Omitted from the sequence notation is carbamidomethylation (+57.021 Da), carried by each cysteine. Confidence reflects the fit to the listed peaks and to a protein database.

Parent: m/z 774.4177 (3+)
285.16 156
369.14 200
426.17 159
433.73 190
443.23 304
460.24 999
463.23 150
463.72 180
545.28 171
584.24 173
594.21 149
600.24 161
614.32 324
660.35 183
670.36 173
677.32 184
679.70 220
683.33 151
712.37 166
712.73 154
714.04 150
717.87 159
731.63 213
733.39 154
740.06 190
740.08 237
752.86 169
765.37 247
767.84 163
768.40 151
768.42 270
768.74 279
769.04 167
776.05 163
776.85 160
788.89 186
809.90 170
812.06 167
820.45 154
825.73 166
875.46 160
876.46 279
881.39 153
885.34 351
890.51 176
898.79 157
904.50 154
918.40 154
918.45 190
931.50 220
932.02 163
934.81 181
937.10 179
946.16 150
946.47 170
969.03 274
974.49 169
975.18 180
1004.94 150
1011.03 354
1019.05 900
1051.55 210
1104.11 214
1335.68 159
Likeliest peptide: NGITEENLDKLLSHAIIPTDK (60%)
Observed mass: 2320.231 Da
Interpreted peaks: 460.24: y4; 1019.05: y18^2; 1104.11: y20^2; 285.16: b3; 614.32: b11^2; 931.50: b17^2; 809.90: b15-NH3^2; 768.42: p-H2O^3; 768.74: p-NH3^3

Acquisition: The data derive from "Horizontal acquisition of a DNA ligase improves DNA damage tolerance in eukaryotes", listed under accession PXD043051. Organism of origin: Adineta vaga. Experimental condition: material: whole animal soluble protein extract. Protein cleavage by trypsin. Instrument = timsTOF Pro.